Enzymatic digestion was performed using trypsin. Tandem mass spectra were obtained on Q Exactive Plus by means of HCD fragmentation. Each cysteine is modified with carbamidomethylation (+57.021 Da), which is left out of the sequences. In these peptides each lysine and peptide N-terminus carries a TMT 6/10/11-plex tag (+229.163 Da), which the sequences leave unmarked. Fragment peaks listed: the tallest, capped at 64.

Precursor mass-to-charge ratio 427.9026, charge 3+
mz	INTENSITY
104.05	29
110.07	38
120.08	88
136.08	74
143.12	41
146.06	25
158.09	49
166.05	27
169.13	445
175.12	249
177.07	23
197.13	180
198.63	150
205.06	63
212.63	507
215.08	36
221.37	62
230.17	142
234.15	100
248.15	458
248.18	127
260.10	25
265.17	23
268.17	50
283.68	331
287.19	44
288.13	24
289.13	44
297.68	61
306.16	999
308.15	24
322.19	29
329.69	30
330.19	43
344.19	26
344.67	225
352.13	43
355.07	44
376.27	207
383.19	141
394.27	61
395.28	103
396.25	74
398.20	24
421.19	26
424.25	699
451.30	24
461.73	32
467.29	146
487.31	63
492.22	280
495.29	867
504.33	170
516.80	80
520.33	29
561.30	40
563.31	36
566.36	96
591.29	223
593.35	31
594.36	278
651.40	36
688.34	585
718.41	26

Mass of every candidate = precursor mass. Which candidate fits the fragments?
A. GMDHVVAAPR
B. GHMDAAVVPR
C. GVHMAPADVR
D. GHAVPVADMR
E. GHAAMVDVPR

Choice D, GHAVPVADMR. Matched b and y ions stand at 2 for A, 4 for B, 2 for C, 14 for D and 6 for E.

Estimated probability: 99%
Marked peaks:
- 306.16: y2+
- 495.29: b3+
- 424.25: b2+
- 688.34: y6+
- 212.63: b2++
- 248.15: b3++
- 169.13: internal-VP-CO
- 492.22: y4+
- 594.36: b4+
- 175.12: y1+
- 344.67: y6++
- 591.29: y5+
- 197.13: internal-VP
- 467.29: a3+
- 230.17: whole tag
- 383.19: internal-PVAD
- 566.36: a4+
- 396.25: a2+
- 297.68: b4++
- 268.17: internal-AVP
- 158.09: y1-NH3+
- 287.19: b1+
- 289.13: y2-NH3+
- 110.07: imm H
- 104.05: imm M
- 421.19: y3+